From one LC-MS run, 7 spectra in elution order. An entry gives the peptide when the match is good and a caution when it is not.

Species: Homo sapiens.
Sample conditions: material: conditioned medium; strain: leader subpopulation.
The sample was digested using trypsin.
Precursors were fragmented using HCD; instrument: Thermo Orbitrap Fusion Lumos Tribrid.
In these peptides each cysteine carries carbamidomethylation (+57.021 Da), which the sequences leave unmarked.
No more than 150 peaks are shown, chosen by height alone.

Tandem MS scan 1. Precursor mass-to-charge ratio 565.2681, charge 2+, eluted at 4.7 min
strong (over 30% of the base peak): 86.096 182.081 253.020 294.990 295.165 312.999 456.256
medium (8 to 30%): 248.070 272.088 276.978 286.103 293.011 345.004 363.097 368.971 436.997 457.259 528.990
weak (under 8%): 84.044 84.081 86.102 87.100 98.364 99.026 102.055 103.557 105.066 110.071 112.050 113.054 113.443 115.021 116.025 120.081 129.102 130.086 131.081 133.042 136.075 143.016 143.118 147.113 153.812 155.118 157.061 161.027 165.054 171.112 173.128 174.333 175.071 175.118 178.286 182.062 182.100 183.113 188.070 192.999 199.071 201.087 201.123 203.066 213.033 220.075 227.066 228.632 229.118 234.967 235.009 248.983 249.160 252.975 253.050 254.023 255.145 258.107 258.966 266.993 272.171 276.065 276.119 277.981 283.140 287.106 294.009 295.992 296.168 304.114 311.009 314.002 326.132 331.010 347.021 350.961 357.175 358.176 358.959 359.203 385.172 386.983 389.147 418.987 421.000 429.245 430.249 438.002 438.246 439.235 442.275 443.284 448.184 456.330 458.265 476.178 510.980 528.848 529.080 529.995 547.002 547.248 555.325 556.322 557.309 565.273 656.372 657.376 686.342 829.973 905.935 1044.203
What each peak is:
| m/z | ion |
|---|---|
| 84.044 | imm Q-NH3 |
| 175.118 | y1 |
| 255.145 | y2-NH3 |
| 272.171 | y2 |
| 359.203 | y3 |
| 438.246 | y4-H2O |
| 439.235 | y4-NH3 |
| 456.256 | y4 |
| 457.259 | y4 13C |
| 458.265 | y4 13C2 |
| 555.325 | y5 |
| 565.273 | p(2+) |
Match: M(+15.99)PQDSVPSPR, probability 35% or something else, probability 65%
Measured neutral mass: 1128.522 Da

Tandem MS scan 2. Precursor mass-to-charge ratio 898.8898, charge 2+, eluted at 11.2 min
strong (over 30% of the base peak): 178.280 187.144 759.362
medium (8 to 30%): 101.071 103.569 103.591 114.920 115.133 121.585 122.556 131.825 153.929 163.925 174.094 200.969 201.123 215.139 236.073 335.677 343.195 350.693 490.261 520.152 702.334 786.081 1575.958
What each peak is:
| m/z | ion |
|---|---|
| 101.071 | imm Q |
| 187.144 | a2 |
| 215.139 | b2 |
| 343.195 | b3 |
| 490.261 | y5 |
| 702.334 | y7 |
| 759.362 | y8 |
Match: TIQAYDCGEGPDGANTK, probability 90%
Error: -1.8 ppm | Taxon: Homo sapiens | Measured neutral mass: 1795.765 Da | Cleavage: one end was not made by the enzyme

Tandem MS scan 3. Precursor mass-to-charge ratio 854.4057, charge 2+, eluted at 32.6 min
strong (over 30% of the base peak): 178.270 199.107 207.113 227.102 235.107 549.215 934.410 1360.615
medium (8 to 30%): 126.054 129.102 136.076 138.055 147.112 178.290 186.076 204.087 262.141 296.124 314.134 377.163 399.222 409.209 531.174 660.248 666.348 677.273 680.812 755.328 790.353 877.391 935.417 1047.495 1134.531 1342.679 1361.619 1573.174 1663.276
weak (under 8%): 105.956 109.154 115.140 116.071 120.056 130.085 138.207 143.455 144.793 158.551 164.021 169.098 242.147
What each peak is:
| m/z | ion |
|---|---|
| 129.102 | y1-H2O |
| 130.085 | y1-NH3 |
| 136.076 | imm Y |
| 147.112 | y1 |
| 199.107 | PE-CO internal |
| 207.113 | a2 |
| 227.102 | PE internal |
| 235.107 | b2 |
| 242.147 | LQ internal |
| 262.141 | y2 |
| 296.124 | PES-H2O internal |
| 314.134 | PES internal |
| 377.163 | y3 |
| 549.215 | y5 |
| 660.248 | y6-NH3 |
| 677.273 | y6 |
| 680.812 | y13(2+) |
| 790.353 | y7 |
| 877.391 | y8 |
| 934.410 | y9 |
| 935.417 | y9 13C |
| 1047.495 | y10 |
| 1134.531 | y11 |
| 1360.615 | y13 |
| 1361.619 | y13 13C |
Match: AYIPESLGSLQGDDDK, probability 99%
Error: -1.8 ppm | Taxon: Homo sapiens | Measured neutral mass: 1706.797 Da | Cleavage: one end was not made by the enzyme

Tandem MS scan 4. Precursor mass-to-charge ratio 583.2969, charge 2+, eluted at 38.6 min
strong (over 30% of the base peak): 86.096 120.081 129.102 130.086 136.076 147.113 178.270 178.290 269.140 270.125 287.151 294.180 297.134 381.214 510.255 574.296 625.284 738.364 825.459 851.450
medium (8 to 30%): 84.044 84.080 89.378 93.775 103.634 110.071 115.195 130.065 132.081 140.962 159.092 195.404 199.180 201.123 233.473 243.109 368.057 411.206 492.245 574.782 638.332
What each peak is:
| m/z | ion |
|---|---|
| 84.044 | imm E-H2O |
| 84.080 | imm K-NH3 |
| 86.096 | imm L/I |
| 120.081 | imm F |
| 129.102 | y1-H2O |
| 130.086 | y1-NH3 |
| 147.113 | y1 |
| 159.092 | imm W |
| 287.151 | a2 |
| 294.180 | y2 |
| 297.134 | b2-H2O |
| 381.214 | y3 |
| 411.206 | b3-NH3 |
| 492.245 | y4-H2O |
| 510.255 | y4 |
| 574.296 | p-H2O(2+) |
| 574.782 | p-NH3(2+) |
| 625.284 | y5 |
| 638.332 | b5-H2O |
| 738.364 | y6 |
| 851.450 | y7 |
Match: QWLLDESFK, probability 99%
Error: -2.0 ppm | Taxon: Homo sapiens | Measured neutral mass: 1164.579 Da | Cleavage: one end was not made by the enzyme

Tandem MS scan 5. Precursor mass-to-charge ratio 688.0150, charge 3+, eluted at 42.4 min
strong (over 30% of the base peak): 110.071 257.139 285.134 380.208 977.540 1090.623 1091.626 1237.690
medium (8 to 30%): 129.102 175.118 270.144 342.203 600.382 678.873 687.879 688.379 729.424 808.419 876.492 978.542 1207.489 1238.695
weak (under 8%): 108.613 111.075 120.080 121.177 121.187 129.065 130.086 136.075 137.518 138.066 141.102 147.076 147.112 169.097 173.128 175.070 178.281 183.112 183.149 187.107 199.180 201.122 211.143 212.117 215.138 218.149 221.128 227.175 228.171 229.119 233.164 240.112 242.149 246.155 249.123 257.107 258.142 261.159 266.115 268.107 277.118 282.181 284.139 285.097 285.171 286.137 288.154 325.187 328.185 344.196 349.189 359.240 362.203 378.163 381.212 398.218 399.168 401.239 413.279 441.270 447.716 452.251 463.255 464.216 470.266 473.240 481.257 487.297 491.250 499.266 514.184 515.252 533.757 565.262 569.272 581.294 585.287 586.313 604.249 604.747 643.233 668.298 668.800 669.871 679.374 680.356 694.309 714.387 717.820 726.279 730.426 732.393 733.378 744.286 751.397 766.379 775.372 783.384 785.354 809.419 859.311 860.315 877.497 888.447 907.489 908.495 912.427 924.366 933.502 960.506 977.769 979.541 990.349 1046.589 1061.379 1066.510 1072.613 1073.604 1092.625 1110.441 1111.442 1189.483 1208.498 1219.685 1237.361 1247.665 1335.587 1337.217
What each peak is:
| m/z | ion |
|---|---|
| 120.080 | imm F |
| 129.102 | y1-H2O |
| 130.086 | y1-NH3 |
| 141.102 | a2 |
| 147.112 | y1 |
| 169.097 | b2 |
| 282.181 | b3 |
| 452.251 | y4 |
| 470.266 | b5 |
| 481.257 | y10-NH3(2+) |
| 581.294 | y5 |
| 585.287 | b6 |
| 680.356 | y6 |
| 733.378 | y7-H2O |
| 751.397 | y7 |
| 783.384 | b8 |
| 808.419 | y8 |
| 809.419 | y8 13C |
| 907.489 | y9 |
| 908.495 | y9 13C |
| 912.427 | b9 |
| 960.506 | y10-H2O |
| 1066.510 | b11-H2O |
Match: APITSDPTEATAVGAVEASFK, probability 90%
Error: -1.7 ppm | Taxon: Homo sapiens | Measured neutral mass: 2061.023 Da | Cleavage: one end was not made by the enzyme

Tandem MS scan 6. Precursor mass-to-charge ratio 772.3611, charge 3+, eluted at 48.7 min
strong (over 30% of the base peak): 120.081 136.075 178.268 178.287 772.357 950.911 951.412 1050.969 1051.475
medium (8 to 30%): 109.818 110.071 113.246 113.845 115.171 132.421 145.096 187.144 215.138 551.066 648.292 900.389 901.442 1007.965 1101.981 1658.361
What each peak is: -
Match: no reliable match
Measured neutral mass: 2314.061 Da

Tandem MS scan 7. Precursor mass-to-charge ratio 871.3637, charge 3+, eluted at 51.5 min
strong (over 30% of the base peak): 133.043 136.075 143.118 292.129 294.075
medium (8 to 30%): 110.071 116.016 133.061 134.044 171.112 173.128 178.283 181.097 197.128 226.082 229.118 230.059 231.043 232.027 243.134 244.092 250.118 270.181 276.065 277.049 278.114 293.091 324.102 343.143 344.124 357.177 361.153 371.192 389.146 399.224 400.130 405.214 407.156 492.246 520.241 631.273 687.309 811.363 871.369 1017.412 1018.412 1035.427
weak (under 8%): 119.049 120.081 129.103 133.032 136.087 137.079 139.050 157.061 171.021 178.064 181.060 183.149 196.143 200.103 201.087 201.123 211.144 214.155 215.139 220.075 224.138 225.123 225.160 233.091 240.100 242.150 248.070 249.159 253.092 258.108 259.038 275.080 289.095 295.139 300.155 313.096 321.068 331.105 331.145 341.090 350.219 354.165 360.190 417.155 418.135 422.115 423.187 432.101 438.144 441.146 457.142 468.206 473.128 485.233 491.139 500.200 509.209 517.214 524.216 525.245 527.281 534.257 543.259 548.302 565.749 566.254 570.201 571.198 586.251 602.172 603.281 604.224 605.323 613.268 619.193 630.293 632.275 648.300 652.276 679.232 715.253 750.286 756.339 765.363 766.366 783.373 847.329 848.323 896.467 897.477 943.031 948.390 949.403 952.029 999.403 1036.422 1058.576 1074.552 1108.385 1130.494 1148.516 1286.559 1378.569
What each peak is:
| m/z | ion |
|---|---|
| 133.043 | imm C(cam) |
| 133.061 | y1 |
| 134.044 | imm C(cam) 13C |
| 136.075 | imm Y |
| 137.079 | imm Y 13C |
| 143.118 | a2 |
| 171.112 | b2 |
| 270.181 | b3 |
| 275.080 | y2-H2O |
| 276.065 | y2-NH3 |
| 293.091 | y2 |
| 343.143 | SIC-H2O internal |
| 357.177 | VEQ internal |
| 361.153 | SIC internal |
| 371.192 | QLE internal |
| 399.224 | b4 |
| 405.214 | LYQ internal |
| 422.115 | CCT internal |
| 438.144 | y3-H2O |
| 492.246 | SLYQ internal |
| 524.216 | CSLY internal |
| 527.281 | b5 |
| 534.257 | YQLE internal |
| 687.309 | b6 |
| 871.369 | p(3+) |
| 948.390 | b8 |
| 1017.412 | b9-H2O |
| 1018.412 | b9-H2O 13C |
| 1035.427 | b9 |
| 1036.422 | b9 13C |
| 1130.494 | b10-H2O |
| 1148.516 | b10 |
Match: GIVEQCCTSICSLYQLEN(+0.98)YCN, probability 50% or GIVEQCCTSICSLYQLENYCN(+0.98), probability 15% or GIVEQCCTSICSLYQ(+0.98)LENYCN, probability 10% or GIVEQCCTSICSLYQLENYCN via the M+1 peak, probability 5% or something else, probability 20%
Taxon: Homo sapiens | Measured neutral mass: 2611.069 Da